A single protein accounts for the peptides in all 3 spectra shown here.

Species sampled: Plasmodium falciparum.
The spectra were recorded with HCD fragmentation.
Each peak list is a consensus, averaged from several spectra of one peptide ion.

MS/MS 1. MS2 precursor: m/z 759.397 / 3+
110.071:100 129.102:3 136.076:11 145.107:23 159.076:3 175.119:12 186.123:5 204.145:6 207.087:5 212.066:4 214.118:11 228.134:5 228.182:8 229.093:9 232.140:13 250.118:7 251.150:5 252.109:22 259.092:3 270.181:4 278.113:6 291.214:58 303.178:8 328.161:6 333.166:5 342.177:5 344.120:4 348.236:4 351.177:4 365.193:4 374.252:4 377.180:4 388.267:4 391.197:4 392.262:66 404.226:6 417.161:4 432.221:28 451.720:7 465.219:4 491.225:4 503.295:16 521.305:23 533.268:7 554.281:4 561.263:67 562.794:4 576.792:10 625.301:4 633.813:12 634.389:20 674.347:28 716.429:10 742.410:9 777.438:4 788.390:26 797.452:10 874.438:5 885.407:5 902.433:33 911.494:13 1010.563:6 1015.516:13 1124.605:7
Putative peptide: [+144.1021]-SAEEINNLHNVNYLETK[+144.1021] (prob. 99%)
Labelled peaks:
110.071  immonium H
561.263  b4
392.262  y2
291.214  y1
902.433  b7
432.221  b3
674.347  b5
788.390  b6
145.107  cleaved tag
521.305  y3
252.109  internal HN
634.389  y4
503.295  y3-18
1015.516  b8
232.140  b1
911.494  y6
633.813  b10^2
214.118  internal NV
136.076  immonium Y
576.792  b9^2
797.452  y5
229.093  internal NN
303.178  b2
250.118  internal NY-28
533.268  a4
1124.605  y8
1010.563  y7
204.145  a1
278.113  internal NY
404.226  a3
328.161  internal NVN
186.123  internal NV-28
251.150  internal LH
228.134  internal IN
342.177  internal INN
885.407  b7-17
874.438  a7
374.252  y2-18
391.197  internal NYL
625.301  b10-17^2
351.177  internal HNV
365.193  internal NLH
491.225  internal NVNY
377.180  internal VNY
465.219  internal HNVN
259.092  internal EE

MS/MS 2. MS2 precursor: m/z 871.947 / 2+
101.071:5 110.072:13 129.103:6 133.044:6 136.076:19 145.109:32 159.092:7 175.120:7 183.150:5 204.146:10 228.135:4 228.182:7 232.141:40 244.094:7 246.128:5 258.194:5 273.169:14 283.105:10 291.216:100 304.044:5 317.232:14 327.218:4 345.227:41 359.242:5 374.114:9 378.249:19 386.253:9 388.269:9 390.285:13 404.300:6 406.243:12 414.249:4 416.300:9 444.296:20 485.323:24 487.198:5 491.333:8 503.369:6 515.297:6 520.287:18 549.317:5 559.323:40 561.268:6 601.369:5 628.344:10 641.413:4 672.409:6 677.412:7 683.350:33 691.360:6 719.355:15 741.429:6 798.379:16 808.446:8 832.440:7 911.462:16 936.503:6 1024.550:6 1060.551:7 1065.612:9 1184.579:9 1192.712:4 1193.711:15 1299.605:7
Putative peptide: [+144.1021]-SIVDC[+57.0215]ILDYNDK[+144.1021] (prob. 99%)
Labelled peaks:
291.216  y1
345.227  b2
232.141  b1
559.323  b4
683.350  y4
145.109  cleaved tag
444.296  b3
136.076  immonium Y
520.287  y3
798.379  y5
911.462  y6
719.355  b5
317.232  a2
406.243  y2
204.146  a1
416.300  a3
1184.579  y8
832.440  b6
1299.605  y9
1060.551  b8
133.044  immonium C(cam)
691.360  a5
1024.550  y7
327.218  b2-18

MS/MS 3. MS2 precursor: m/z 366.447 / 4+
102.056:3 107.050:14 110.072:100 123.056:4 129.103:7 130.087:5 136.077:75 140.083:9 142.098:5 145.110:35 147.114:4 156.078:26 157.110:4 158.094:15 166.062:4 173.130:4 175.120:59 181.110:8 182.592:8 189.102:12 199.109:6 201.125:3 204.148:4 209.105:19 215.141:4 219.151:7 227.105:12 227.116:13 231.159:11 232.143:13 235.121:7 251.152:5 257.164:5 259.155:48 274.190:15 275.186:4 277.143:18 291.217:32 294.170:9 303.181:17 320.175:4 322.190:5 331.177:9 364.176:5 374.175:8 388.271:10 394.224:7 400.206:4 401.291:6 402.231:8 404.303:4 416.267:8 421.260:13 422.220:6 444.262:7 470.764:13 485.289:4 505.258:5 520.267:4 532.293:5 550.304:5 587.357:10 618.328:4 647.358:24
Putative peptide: [+144.1021]-NYTHRPEFVR (prob. 99%)
Labelled peaks:
110.072  immonium H
136.077  immonium Y
175.120  y1
259.155  b1
145.110  cleaved tag
647.358  y5
274.190  y2
158.094  y1-17
470.764  y7^2
421.260  y3
227.105  internal PE
231.159  a1
294.170  internal HR
402.231  y6^2
374.175  internal PEF
394.224  a2
199.109  internal PE-28
422.220  b2
257.164  y2-17
505.258  b3-18
532.293  y4-18
550.304  y4
157.110  y1-18
520.267  internal HRPE
400.206  b5-17^2
102.056  immonium E

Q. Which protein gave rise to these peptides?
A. Bifunctional glucose-6-phosphate 1-dehydrogenase/6-phosphogluconolactonase (GluPho, Q8IKU0).

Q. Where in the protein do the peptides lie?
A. SAEEINNLHNVNYLETK (9-25), SIVDCILDYNDK (129-140), NYTHRPEFVR (888-897).

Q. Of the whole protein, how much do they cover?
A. 4% of the sequence (39 out of 910 residues).